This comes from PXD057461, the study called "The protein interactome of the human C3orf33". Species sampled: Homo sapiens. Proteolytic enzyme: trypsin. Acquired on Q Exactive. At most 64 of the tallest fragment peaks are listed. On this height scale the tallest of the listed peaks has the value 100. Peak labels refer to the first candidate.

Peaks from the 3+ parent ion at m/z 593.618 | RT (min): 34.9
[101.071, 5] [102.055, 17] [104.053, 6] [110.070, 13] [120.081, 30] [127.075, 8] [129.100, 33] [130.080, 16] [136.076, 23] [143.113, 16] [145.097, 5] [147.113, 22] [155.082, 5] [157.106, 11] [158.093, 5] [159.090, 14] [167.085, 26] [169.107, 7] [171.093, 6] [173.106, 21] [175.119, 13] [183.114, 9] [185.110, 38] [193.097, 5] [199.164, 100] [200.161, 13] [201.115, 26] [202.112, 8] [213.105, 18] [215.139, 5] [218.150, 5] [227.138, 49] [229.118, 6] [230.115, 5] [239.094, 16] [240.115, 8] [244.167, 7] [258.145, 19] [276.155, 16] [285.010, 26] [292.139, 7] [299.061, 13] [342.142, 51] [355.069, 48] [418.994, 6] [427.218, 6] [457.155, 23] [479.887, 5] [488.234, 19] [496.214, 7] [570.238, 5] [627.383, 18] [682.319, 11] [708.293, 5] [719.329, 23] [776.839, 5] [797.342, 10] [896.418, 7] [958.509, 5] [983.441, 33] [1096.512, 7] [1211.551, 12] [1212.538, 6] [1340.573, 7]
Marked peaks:
m/z 147.113: y1 +K
m/z 276.155: y2 +E
m/z 488.234: y4 +PD
m/z 682.319: y5 +H[Carbamidomethyl]
m/z 797.342: y6 +D
m/z 896.418: y7 +V
m/z 983.441: y8 +S
m/z 1211.551: y10 +DI
m/z 719.329: y12++ +PE
m/z 479.887: y12+++
m/z 776.839: y13++ +D
m/z 258.145: y2-H2O
m/z 102.055: E immonium
m/z 110.070: H immonium
Top candidate: LLDPEDISVDH[Carbamidomethyl]PDEK
Estimated probability: 90%
Order not shown by the fragments: P4-E5, D6-I7, P12-D13